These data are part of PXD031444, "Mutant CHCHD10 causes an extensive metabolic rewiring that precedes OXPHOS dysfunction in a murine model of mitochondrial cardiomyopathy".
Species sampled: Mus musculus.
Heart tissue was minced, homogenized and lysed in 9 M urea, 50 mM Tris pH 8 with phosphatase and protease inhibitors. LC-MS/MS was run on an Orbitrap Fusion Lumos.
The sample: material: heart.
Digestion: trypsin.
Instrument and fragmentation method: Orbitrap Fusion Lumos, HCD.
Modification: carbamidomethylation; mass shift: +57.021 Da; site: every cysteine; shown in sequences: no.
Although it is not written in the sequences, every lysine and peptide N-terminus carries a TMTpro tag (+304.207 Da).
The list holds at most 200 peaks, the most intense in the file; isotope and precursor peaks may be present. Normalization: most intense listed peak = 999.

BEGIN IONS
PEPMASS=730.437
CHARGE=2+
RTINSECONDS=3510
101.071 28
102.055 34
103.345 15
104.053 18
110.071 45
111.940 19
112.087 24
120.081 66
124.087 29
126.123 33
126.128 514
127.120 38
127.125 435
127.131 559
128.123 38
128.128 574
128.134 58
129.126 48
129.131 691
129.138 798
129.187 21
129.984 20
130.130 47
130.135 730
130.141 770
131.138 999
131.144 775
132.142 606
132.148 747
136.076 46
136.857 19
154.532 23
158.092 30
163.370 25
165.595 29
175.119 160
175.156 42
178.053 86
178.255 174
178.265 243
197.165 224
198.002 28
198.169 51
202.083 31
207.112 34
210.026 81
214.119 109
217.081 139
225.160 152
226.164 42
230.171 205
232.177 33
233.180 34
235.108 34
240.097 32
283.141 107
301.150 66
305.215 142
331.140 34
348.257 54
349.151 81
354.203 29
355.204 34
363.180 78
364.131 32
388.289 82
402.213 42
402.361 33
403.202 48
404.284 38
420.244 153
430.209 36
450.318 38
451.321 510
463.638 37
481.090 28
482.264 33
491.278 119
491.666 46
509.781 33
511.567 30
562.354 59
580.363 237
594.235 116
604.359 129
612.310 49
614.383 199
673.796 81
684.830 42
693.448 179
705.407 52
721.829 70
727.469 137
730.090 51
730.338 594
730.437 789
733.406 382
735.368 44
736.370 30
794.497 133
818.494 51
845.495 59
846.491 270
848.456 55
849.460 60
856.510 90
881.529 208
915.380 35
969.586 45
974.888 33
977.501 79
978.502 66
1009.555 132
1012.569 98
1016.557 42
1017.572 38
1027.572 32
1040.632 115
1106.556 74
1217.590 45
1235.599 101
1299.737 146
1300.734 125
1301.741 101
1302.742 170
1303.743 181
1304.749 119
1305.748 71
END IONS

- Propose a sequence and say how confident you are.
    DALEIYK | almost certain, 99%

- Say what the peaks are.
  102.055 = E immonium, 126.123 = reporter ion, 126.128 = reporter ion, 127.120 = reporter ion, 127.125 = reporter ion, 127.131 = reporter ion, 128.123 = reporter ion, 128.128 = reporter ion, 128.134 = reporter ion, 129.126 = reporter ion, 129.131 = reporter ion, 129.138 = reporter ion, 130.130 = reporter ion, 130.135 = reporter ion, 130.141 = reporter ion, 131.138 = reporter ion, 131.144 = reporter ion, 132.142 = reporter ion, 132.148 = reporter ion, 136.076 = Y immonium, 305.215 = intact tag, 420.244 = b1, 451.321 = y1, 491.278 = b2, 604.359 = b3, 614.383 = y2, 705.407 = a4, 727.469 = y3, 730.437 = p++, 733.406 = b4, 818.494 = a5, 846.491 = b5, 856.510 = y4, 969.586 = y5, 1009.555 = b6, 1040.632 = y6

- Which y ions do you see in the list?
  y1, y2, y3, y4, y5 and y6.

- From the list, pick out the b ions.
  b1, b2, b3, b4, b5 and b6.

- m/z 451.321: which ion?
  Identity of m/z 451.321: y1 - the last residue (K), charge 1+.

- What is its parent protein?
  Clathrin coat assembly protein AP180 (Snap91, Q61548), residues 232 to 238.